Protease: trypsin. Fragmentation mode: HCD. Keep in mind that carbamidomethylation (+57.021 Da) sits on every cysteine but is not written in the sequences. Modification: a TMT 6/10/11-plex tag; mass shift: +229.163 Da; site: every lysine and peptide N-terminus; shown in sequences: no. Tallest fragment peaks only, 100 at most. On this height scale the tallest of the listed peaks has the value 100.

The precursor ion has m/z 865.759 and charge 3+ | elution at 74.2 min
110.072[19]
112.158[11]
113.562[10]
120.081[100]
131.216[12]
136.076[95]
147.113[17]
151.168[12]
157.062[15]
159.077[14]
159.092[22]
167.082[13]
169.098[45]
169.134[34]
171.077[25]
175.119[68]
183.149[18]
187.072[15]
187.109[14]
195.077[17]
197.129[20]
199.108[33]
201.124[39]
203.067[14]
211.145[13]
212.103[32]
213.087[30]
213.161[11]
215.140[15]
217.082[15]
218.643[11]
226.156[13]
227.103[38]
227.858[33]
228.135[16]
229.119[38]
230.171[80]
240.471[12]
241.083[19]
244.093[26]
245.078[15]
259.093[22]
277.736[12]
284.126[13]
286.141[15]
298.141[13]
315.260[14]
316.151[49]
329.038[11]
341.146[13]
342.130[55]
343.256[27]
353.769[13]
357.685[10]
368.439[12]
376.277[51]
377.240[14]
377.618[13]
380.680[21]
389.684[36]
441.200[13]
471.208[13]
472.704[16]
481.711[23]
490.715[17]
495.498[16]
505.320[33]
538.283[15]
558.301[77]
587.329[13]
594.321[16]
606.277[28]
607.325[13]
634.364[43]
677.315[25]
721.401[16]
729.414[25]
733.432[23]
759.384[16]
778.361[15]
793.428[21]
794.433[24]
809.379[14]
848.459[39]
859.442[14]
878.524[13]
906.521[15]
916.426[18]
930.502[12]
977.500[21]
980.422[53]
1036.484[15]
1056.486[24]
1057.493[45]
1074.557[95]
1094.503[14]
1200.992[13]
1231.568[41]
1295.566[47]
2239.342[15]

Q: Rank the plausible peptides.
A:
1) DNM(ox)ATSDLSDILPEDVEEK (confidence 0.99)

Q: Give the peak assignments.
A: 230.171 -> cleaved tag | 376.277 -> y(1) | 505.320 -> y(2) | 594.321 -> y(8)++ | 606.277 -> b(3) | 634.364 -> y(3) | 677.315 -> b(4) | 733.432 -> y(4) | 778.361 -> b(5) | 848.459 -> y(5) | 916.426 -> b(7)-CH4SO | 977.500 -> y(6) | 980.422 -> b(7) | 1074.557 -> y(7) | 1231.568 -> b(10)-CH4SO | 1295.566 -> b(10)

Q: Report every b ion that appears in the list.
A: b3, b4, b5, b7 and b10.

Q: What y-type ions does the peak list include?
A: y1, y2, y3, y4, y5, y6, y7 and y8.

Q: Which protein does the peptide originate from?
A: Nucleolar protein 58 (nop5, Q9VM69), residues 216 to 234 (other genes whose proteins hold it: 1).